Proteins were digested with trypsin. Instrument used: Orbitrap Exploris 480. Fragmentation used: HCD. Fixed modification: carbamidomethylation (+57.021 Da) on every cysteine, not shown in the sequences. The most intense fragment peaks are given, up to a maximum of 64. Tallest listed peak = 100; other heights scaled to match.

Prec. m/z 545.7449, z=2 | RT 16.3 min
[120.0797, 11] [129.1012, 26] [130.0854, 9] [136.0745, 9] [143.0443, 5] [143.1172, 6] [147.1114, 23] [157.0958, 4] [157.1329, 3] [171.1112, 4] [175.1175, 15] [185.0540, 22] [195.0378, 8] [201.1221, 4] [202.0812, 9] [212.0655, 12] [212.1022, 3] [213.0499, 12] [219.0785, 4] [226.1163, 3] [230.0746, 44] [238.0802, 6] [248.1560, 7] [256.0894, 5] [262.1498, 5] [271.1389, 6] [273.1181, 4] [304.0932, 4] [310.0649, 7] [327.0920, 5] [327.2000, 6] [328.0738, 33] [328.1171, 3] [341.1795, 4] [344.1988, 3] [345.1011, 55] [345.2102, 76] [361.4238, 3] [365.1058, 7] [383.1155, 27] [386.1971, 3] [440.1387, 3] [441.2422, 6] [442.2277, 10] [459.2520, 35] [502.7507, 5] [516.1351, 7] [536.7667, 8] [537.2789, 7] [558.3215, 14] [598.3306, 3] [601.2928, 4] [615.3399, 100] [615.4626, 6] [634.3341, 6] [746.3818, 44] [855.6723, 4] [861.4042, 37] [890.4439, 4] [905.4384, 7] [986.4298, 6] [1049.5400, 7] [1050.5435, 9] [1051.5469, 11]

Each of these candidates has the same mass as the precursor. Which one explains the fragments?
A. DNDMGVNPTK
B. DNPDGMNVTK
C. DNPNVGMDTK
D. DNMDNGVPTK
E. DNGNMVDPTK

(A)
b and y ions matched in the spectrum: 10 for A, 4 for B, 4 for C, 6 for D and 5 for E.

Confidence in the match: confident, 99%
Peak identities: y1+ (147.1114), y2+ (248.1560), y3+ (345.2102), y4+ (459.2520), y5+ (558.3215), y6+ (615.3399), y7+ (746.3818), y8+ (861.4042), b2+ (230.0746), b3+ (345.1011), y1-H2O+ (129.1012), y1-NH3+ (130.0854), y3-H2O+ (327.2000), y4-H2O+ (441.2422), y4-NH3+ (442.2277), b2-H2O+ (212.0655), b2-NH3+ (213.0499), b3-H2O+ (327.0920), b3-NH3+ (328.0738), b5-NH3+ (516.1351), a2+ (202.0812), int(GV) (157.0958), int(NP) (212.1022), int(GVN) (271.1389), int(DMG) (304.0932)